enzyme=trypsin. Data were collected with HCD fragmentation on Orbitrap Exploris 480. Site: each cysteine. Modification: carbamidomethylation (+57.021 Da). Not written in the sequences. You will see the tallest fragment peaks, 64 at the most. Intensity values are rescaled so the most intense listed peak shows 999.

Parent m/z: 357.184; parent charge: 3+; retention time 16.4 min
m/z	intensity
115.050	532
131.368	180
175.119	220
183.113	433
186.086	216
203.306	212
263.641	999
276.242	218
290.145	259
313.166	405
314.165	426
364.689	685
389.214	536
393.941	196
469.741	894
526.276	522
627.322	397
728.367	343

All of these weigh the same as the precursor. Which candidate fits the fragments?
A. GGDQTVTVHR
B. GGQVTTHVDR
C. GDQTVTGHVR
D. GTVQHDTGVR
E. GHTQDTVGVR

Candidate B: GGQVTTHVDR. Matched b and y ions stand at 2 for A, 10 for B, 1 for C, 1 for D and 1 for E.

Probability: 99%
Peak labels: y1 at 175.119 | y2 at 290.145 | y3 at 389.214 | y4 at 526.276 | y4++ at 263.641 | y5 at 627.322 | y5++ at 314.165 | y6 at 728.367 | y6++ at 364.689 | b2 at 115.050 | y8-NH3++ at 469.741 | internal-GQ at 186.086